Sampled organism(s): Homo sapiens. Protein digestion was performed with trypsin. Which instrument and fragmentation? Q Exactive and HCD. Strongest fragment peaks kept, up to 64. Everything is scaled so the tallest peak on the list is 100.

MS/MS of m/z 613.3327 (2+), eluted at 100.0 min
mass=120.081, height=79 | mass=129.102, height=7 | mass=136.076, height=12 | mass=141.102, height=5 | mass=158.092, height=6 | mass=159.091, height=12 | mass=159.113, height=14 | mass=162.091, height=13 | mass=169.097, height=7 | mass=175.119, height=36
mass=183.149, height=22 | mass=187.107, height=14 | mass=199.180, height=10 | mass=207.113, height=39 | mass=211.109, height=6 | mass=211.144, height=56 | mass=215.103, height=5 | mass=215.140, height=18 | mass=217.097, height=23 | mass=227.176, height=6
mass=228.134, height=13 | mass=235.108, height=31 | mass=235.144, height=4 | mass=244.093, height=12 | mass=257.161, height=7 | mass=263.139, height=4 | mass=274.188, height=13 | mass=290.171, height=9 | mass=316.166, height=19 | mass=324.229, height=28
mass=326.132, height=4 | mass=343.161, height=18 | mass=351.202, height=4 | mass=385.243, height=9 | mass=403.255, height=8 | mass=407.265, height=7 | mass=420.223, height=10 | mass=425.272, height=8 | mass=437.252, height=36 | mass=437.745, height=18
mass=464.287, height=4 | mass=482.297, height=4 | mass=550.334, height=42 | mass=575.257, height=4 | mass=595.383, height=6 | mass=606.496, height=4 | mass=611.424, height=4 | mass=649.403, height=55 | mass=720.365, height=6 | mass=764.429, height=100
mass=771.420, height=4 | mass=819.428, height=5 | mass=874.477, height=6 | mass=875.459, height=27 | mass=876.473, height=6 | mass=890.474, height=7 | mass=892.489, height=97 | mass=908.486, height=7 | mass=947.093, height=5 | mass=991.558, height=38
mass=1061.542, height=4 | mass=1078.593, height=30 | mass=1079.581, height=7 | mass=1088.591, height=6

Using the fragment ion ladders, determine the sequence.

Precursor m/z = 613.3327, charge = 2+, neutral mass = 1224.651 Da.

y series, reading in from the C-terminus, initial value water plus a proton (19.018):
y1 175.119: +156.101 = R
y2 274.188: +99.069 = V
y3 437.252: +163.064 = Y
y4 550.334: +113.082 = L/I
y5 649.403: +99.069 = V
y6 764.429: +115.026 = D
y7 892.489: +128.060 = Q
y8 991.558: +99.069 = V
y9 1078.593: +87.035 = S
MH+ exceeds the last y ion by 147.07, corresponding to F

The spectrum matches FSVQDVIYVR, whose calculated mass is 1224.650 Da. The mass differences alone cannot distinguish L from I.

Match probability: 99%
What each peak is: 764.429 [y6], 892.489 [y7], 120.081 [immonium F], 649.403 [y5], 550.334 [y4], 207.113 [a2], 991.558 [y8], 437.252 [y3], 175.119 [y1], 235.108 [b2], 1078.593 [y9], 875.459 [y7-NH3], 217.097 [b2-H2O], 316.166 [b3-H2O], 437.745 [y7-H2O²⁺], 343.161 [internal-VQD], 159.113 [internal-SV-CO], 187.107 [internal-SV], 228.134 [internal-VQ], 274.188 [y2], 244.093 [internal-QD], 136.076 [immonium Y], 420.223 [y3-NH3], 257.161 [y2-NH3], 169.097 [internal-SV-H2O], 158.092 [y1-NH3], 874.477 [y7-H2O], 215.103 [internal-DV], 263.139 [internal-YV], 235.144 [internal-YV-CO]